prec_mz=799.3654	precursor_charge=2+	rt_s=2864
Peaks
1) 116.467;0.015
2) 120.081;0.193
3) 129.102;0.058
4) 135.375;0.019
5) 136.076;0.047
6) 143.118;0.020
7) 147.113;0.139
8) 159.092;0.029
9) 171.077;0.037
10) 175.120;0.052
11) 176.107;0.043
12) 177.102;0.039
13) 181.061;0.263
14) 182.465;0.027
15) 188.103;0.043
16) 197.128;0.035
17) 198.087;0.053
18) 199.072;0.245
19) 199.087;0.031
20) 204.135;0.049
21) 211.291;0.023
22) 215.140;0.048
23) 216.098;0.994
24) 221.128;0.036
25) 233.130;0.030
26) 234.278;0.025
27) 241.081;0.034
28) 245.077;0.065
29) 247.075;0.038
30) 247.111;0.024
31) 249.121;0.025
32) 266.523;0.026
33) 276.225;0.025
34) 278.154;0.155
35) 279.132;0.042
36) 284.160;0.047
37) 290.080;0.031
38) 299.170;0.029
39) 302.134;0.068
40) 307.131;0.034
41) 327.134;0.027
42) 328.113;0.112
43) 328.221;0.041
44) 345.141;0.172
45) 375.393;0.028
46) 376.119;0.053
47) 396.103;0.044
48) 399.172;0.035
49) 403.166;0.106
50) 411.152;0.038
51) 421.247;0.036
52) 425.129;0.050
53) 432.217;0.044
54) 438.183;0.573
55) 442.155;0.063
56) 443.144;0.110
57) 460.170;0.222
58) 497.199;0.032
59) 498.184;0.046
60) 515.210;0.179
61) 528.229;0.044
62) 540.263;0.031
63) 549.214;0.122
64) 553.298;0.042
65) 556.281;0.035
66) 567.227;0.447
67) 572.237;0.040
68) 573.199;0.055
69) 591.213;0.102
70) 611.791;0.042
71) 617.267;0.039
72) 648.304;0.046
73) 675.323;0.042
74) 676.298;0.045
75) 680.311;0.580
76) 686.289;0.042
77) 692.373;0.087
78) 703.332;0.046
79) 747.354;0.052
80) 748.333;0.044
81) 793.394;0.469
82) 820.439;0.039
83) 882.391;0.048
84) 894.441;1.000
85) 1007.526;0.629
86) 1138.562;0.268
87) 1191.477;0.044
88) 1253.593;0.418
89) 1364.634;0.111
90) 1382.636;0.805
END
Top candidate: SQEDMLTLLEC(+57.02)MK
Conf.: 99%
Next best: none
Mods: carbamidomethylation on C11
Formula: C65H112N16O24S3
Theoretical neutral mass: 1596.7198 Da
Precursor error: -2.2 ppm
From protein: Nucleolar transcription factor 1 (UBTF, P17480)
Measured neutral mass: 1596.716 Da
Peaks accounted for: 894.441 y_7 | 216.098 b_2 | 1382.636 y_11 | 1007.526 y_8 | 680.311 y_5 | 438.183 y_3 | 793.394 y_6 | 567.227 y_4 | 1253.593 y_10 | 1138.562 y_9 | 199.072 b_2-NH3 | 460.170 b_4 | 345.141 b_3 | 278.154 y_2 | 147.113 y_1 | 549.214 y_4-H2O | 328.113 b_3-NH3 | 1364.634 y_11-H2O | 443.144 b_4-NH3 | 403.166 internal LEC(+57.02) | 591.213 b_5 | 245.077 internal ED | 442.155 b_4-H2O | 129.102 y_1-H2O | 573.199 b_5-H2O | 198.087 b_2-H2O | 376.119 internal EDM | 215.140 internal LT | 188.103 a_2 | 328.221 internal LTL | 247.075 internal DM | 197.128 internal LT-H2O | 290.080 internal EC(+57.02)

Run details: Taxon: Homo sapiens. Sample details: run type: fraction series; strain: Hep3B; material: cells; health: hepatocellular carcinoma; method: Q Exactive, data-dependent LC-MS/MS; fraction: fraction 7. Fragmentation: HCD.